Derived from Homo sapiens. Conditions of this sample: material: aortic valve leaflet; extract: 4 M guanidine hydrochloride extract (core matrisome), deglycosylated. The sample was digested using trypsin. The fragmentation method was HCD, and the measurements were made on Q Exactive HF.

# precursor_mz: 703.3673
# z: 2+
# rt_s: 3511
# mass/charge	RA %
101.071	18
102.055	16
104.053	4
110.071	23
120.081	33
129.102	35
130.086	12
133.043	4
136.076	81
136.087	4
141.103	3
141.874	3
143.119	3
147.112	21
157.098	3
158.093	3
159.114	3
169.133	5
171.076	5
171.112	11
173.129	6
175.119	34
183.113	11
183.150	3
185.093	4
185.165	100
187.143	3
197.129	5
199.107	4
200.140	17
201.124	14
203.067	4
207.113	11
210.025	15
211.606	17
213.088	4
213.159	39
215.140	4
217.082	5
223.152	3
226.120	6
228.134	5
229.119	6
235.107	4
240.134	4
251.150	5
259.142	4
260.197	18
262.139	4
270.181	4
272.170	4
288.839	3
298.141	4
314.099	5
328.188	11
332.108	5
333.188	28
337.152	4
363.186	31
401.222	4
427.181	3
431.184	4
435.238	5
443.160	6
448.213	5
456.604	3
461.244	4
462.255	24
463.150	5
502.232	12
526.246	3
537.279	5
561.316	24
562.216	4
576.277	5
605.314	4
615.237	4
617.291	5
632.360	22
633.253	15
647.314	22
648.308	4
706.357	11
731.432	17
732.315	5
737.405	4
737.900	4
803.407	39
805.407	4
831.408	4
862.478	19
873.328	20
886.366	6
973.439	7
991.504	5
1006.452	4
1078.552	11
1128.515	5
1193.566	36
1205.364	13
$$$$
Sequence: VLDSEMVAVVTDK (0.99)
Molecular formula: C60H104N14O22S; Calculated mass: 1404.7170 Da; Precursor error: +2.1 ppm; Intensity explained: 40%; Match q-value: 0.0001; Source protein: Semaphorin-3C (SEMA3C, Q99985); Residues: 661-673
Annotation: 147.11 = y1, 262.14 = y2, 363.19 = y3, 462.26 = y4, 561.32 = y5, 632.36 = y6, 731.43 = y7, 862.48 = y8, 991.50 = y9, 1078.55 = y10, 1193.57 = y11, 213.16 = b2, 328.19 = b3, 129.10 = y1-H2O, 130.09 = y1-NH3, 526.25 = b5-H2O, 185.17 = a2, 270.18 = internal-VAV, 314.10 = internal-DSE-H2O, 332.11 = internal-DSE, 401.22 = internal-MVAV, 463.15 = internal-DSEM, 102.06 = E immonium, 104.05 = M immonium